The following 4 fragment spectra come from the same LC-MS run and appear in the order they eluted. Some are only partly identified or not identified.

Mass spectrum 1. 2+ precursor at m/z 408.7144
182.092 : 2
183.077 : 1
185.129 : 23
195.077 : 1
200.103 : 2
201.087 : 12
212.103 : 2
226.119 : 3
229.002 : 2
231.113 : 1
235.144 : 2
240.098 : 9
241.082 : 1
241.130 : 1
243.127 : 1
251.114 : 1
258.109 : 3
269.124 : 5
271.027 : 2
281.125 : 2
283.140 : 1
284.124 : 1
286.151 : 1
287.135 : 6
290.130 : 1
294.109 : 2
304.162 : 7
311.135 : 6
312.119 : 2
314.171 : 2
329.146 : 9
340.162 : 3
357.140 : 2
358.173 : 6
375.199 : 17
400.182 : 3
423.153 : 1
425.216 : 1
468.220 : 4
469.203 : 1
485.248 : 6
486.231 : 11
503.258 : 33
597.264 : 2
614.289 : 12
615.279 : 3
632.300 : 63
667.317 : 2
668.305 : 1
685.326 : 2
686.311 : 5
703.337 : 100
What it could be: {"ALEGAAER": "unlikely"}
Interpreted peaks:
  183.077 int(AE-H2O)
  185.129 b2
  200.103 int(GAA)
  201.087 int(AE)
  240.098 int(EGA-H2O)
  243.127 y5-H2O 2+
  258.109 int(EGA)
  286.151 y2-H2O
  287.135 y2-NH3
  304.162 y2
  314.171 b3
  329.146 int(EGAA)
  358.173 y3-NH3
  375.199 y3
  485.248 y5-H2O
  486.231 y5-NH3
  503.258 y5
  614.289 y6-H2O
  615.279 y6-NH3
  632.300 y6

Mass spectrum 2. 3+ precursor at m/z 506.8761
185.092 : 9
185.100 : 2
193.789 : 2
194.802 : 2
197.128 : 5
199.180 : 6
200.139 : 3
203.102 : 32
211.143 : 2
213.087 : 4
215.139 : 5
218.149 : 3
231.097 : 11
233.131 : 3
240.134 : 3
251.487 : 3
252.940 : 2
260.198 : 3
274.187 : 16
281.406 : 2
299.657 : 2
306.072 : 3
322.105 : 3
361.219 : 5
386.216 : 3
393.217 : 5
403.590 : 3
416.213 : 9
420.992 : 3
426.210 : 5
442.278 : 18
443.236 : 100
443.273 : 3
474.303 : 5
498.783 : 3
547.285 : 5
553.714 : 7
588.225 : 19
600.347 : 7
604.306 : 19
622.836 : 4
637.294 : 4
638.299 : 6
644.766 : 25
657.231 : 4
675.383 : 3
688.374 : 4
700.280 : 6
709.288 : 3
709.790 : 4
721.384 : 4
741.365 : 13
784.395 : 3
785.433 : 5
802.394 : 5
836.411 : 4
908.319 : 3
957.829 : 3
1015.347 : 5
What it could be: no reliable match

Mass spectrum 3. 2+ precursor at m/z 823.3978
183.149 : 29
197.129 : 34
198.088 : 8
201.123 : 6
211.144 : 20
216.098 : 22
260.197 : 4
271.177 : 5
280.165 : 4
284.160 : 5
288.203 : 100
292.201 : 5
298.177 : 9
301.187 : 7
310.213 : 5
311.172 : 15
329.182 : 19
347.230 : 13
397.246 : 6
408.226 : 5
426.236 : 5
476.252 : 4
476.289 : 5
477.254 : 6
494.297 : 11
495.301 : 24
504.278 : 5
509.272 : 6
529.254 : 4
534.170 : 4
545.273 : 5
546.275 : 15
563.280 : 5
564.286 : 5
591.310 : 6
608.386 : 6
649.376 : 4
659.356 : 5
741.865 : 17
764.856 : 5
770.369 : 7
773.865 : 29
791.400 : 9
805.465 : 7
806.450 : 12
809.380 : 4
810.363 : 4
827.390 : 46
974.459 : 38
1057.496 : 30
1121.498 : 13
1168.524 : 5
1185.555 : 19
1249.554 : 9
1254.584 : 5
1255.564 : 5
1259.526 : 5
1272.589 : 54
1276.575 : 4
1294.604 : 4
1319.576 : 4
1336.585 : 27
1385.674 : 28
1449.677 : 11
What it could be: unidentified

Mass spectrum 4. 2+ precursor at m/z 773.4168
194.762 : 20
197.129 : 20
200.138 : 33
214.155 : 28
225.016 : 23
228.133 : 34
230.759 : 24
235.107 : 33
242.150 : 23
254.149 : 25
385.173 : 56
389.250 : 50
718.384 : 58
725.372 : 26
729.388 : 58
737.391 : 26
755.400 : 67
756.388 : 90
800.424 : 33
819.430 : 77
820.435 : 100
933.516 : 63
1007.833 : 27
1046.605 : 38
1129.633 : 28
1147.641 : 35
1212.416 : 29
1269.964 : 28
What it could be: not identified

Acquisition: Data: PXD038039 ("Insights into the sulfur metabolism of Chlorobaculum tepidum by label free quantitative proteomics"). This sample is of Chlorobaculum tepidum TLS origin. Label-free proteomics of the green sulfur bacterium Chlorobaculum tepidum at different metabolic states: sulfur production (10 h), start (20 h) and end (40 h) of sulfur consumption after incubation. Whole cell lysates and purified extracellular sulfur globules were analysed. Conditions of this sample: material: extracellular sulfur globules; time: 40 hours post incubation. Proteins were proteolysed with trypsin. Fragmentation technique: HCD.